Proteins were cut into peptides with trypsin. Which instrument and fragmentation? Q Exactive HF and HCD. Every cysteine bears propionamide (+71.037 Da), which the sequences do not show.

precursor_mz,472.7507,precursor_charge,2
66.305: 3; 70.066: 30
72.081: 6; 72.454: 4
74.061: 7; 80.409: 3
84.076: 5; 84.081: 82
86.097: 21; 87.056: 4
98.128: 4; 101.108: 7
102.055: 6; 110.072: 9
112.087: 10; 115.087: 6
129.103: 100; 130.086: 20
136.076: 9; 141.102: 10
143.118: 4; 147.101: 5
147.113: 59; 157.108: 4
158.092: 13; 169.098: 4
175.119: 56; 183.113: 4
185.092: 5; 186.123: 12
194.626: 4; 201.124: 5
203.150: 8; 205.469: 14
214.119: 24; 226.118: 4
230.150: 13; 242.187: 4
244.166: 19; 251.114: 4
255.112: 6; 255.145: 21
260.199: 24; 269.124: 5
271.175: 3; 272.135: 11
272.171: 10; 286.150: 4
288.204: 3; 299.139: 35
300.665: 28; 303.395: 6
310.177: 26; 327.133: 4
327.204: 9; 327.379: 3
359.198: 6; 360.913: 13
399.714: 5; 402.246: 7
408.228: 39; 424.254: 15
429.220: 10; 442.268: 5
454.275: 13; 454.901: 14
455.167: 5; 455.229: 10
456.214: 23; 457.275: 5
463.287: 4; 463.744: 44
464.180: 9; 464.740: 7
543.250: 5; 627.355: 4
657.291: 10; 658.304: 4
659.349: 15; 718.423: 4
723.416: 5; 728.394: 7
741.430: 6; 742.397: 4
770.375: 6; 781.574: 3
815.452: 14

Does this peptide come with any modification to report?
Negative.

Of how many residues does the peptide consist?
Residues: 7.

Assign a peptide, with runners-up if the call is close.
ERQENLR (prob. 85%)

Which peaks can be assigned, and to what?
175.119 -> y1, 463.744 -> parent-H2O++, 408.228 -> y6++, 86.097 -> imm. L/I, 659.349 -> y5, 815.452 -> y6, 158.092 -> y1-NH3, 112.087 -> imm. R-NH3, 657.291 -> b5, 402.246 -> y3, 770.375 -> b6, 102.055 -> a1, 269.124 -> b2-NH3, 399.714 -> y6-NH3++, 543.250 -> b4, 87.056 -> imm. N, 286.150 -> b2, 157.108 -> y1-H2O, 288.204 -> y2, 271.175 -> y2-NH3